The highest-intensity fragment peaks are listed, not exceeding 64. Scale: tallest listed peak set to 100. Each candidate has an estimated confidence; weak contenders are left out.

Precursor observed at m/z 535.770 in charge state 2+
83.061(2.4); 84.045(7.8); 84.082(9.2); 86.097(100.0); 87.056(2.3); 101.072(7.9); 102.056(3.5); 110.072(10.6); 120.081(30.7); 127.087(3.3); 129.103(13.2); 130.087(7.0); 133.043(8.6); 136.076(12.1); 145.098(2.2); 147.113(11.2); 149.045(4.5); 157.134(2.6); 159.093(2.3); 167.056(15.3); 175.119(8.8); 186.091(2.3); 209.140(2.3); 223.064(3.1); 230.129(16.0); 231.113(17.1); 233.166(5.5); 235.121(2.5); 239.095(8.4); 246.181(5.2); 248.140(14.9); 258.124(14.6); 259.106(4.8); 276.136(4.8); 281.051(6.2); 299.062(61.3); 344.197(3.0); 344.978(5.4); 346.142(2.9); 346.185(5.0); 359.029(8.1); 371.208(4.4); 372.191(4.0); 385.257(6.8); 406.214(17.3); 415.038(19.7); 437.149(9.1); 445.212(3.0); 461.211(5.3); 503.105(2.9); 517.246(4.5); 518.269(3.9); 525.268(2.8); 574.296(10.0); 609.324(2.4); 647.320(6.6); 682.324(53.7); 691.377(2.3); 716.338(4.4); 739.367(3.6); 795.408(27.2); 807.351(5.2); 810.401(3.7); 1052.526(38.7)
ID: QFIFEC[+57.0215]VK (99%)
Molecular formula: C50H75N11O13S
Bond coverage: 5 of 7
Protein's organism: Enterobacter cloacae
Neutral mass: 1069.525 Da
Peak identities: 84.045 immonium E-H2O; 84.082 immonium K-NH3; 86.097 immonium L/I; 101.072 a1+; 102.056 immonium E; 120.081 immonium F; 129.103 y1-H2O+; 130.087 y1-NH3+; 133.043 immonium C(cam); 147.113 y1+; 246.181 y2+; 248.140 a2+; 258.124 b2-H2O+; 259.106 b2-NH3+; 276.136 b2+; 371.208 b3-H2O+; 372.191 b3-NH3+; 406.214 y3+; 437.149 FEC[+57.0215] internal; 517.246 y4-H2O+; 647.320 b5-H2O+; 682.324 y5+; 795.408 y6+; 807.351 b6-H2O+

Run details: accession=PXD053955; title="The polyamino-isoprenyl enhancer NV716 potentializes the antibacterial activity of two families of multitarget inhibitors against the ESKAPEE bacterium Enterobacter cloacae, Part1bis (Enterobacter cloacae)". The sample was taken from Enterobacter cloacae. Experimental condition: strain: ATCC 23355; material: cell lysate; extract: streptavidin enrichment of click-labelled proteins. Digestion protease: trypsin. Measured on Q Exactive Plus. Processing: isotope clusters collapsed and converted to charge 1; other peaks left as measured.